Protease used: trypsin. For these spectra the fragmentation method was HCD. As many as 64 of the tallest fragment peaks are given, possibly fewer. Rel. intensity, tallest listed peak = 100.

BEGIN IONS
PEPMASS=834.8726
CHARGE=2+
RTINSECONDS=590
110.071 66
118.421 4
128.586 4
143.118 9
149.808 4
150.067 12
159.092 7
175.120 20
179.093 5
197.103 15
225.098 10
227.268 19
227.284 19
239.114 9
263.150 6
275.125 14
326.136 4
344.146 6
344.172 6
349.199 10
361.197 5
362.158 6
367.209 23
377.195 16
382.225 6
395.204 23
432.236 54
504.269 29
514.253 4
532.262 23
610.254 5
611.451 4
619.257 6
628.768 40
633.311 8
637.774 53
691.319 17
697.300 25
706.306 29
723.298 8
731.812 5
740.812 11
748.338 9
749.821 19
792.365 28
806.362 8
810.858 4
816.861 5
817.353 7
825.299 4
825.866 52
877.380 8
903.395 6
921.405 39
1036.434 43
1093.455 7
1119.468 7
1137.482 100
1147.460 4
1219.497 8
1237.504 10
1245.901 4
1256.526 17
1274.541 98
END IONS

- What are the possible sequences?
  GISHHTDETGSDAWR
Match confidence: 99%

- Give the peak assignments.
  110.07 is imm. H, 143.12 is a(2), 159.09 is imm. W, 175.12 is y(1), 197.10 is int(SH-CO), 225.10 is int(SH), 239.11 is int(HT), 275.13 is int(HH), 344.15 is int(SHH-H2O), 344.17 is y(2)-NH3, 361.20 is y(2), 362.16 is int(SHH), 367.21 is a(4), 377.20 is b(4)-H2O, 395.20 is b(4), 432.24 is y(3), 504.27 is a(5), 514.25 is b(5)-H2O, 532.26 is b(5), 610.25 is b(12)-H2O++, 619.26 is b(12)++, 628.77 is y(11)-H2O++, 633.31 is b(6), 637.77 is y(11)++, 691.32 is y(6), 697.30 is y(12)-H2O++, 706.31 is y(12)++, 740.81 is y(13)-H2O++, 748.34 is b(7), 749.82 is y(13)++, 792.37 is y(7), 806.36 is y(14)++, 825.87 is precursor-H2O++, 877.38 is b(8), 903.40 is y(8)-H2O, 921.41 is y(8), 1036.43 is y(9), 1119.47 is y(10)-H2O, 1137.48 is y(10), 1219.50 is b(12)-H2O, 1237.50 is b(12), 1256.53 is y(11)-H2O, 1274.54 is y(11)

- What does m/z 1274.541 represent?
  m/z 1274.541, ion y(11), the last 11 residues (HTDETGSDAWR), charge 1+.

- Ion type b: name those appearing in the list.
  b4, b5, b6, b7, b8 and b12.

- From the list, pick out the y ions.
  y1, y2, y3, y6, y7, y8, y9, y10, y11, y12, y13 and y14.